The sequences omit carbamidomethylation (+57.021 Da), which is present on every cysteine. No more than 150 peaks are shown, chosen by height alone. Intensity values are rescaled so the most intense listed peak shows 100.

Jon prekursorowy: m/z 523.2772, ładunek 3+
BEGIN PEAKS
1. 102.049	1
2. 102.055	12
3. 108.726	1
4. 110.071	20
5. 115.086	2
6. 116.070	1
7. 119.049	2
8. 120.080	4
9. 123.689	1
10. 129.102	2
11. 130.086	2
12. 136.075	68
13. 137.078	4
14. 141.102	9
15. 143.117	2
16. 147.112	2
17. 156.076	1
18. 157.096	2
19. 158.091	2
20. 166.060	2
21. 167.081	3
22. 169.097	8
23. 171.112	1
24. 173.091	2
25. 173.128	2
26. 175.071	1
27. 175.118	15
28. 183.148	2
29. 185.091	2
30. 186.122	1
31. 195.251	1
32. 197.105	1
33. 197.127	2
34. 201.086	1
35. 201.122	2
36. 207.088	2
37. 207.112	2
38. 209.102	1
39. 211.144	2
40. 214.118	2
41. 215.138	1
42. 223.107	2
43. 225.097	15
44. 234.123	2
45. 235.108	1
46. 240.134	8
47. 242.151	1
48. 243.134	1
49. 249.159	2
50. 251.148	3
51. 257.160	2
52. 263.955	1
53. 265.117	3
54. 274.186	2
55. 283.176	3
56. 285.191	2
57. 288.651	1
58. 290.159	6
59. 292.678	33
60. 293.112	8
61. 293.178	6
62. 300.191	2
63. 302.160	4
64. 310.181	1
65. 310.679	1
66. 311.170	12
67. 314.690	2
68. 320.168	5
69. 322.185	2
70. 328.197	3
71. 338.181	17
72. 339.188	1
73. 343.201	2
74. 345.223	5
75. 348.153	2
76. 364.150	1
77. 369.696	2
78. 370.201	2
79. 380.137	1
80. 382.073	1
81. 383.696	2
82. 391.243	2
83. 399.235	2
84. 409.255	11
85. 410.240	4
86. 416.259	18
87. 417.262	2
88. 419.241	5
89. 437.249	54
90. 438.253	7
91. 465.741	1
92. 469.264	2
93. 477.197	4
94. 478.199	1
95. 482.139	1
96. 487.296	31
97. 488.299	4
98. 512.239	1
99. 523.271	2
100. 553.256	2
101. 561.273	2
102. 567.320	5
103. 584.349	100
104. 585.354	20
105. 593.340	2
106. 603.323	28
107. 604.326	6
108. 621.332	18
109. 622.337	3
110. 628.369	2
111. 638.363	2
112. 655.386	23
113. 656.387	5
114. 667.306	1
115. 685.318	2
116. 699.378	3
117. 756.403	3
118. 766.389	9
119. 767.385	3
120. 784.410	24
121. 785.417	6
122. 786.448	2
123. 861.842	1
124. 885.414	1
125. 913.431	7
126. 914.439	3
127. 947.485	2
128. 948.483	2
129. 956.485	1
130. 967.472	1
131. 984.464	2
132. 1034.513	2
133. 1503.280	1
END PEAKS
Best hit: HSLVPSYEAPAAAVR [99%]
Calculated monoisotopic mass: 1566.8154 Da | Precursor mass error: -3.6 ppm | Explained intensity: 86% | Bond coverage: 12 of 14
Peak annotations: 102.055 [imm. E]; 110.071 [imm. H]; 136.075 [imm. Y]; 137.078 [imm. Y isotope]; 141.102 [internal AP-CO]; 143.117 [internal AV-CO]; 157.096 [internal PS-CO]; 158.091 [y1-NH3]; 167.081 [internal PS-H2O]; 169.097 [internal AP]; 171.112 [internal AV]; 173.091 [internal EA-CO]; 173.128 [internal SL-CO]; 175.118 [y1]; 185.091 [internal PS]; 197.105 [a2]; 197.127 [internal VP]; 201.086 [internal EA]; 201.122 [internal SL]; 207.088 [b2-H2O]; 214.118 [internal AAA]; 225.097 [b2]; 240.134 [internal APA]; 257.160 [y2-NH3]; 265.117 [internal YE-CO]; 274.186 [y2]; 292.678 [y6^2]; 293.112 [internal YE]; 293.178 [y6^2 isotope]; 300.191 [internal SLV]; 311.170 [b6^2]; 320.168 [b3-H2O]; 328.197 [y7^2]; 338.181 [b3]; 339.188 [b3 isotope]; 345.223 [y3]; 348.153 [internal PSY]; 364.150 [internal YEA]; 383.696 [b7-H2O^2]; 399.235 [y4-NH3]; 409.255 [a4]; 410.240 [internal PAAAV]; 416.259 [y4]; 417.262 [y4 isotope]; 419.241 [b4-H2O]; 437.249 [b4]; 438.253 [b4 isotope]; 465.741 [y9-NH3^2]; 477.197 [internal PSYE]; 478.199 [internal PSYE isotope]; 487.296 [y5]; 488.299 [y5 isotope]; 567.320 [y6-NH3]; 584.349 [y6]; 585.354 [y6 isotope]; 593.340 [a6]; 603.323 [b6-H2O]; 604.326 [b6-H2O isotope]; 621.332 [b6]; 622.337 [b6 isotope]; 638.363 [y7-NH3]; 655.386 [y7]; 656.387 [y7 isotope]; 766.389 [b7-H2O]; 767.385 [b7-H2O isotope]; 784.410 [p^2]; 913.431 [b8]; 914.439 [b8 isotope]; 947.485 [y9]; 948.483 [y9 isotope]; 1034.513 [y10]

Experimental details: Recorded for this sample: run type: standard. Fragmented using HCD. No biological sample was used; the peptides were synthesised.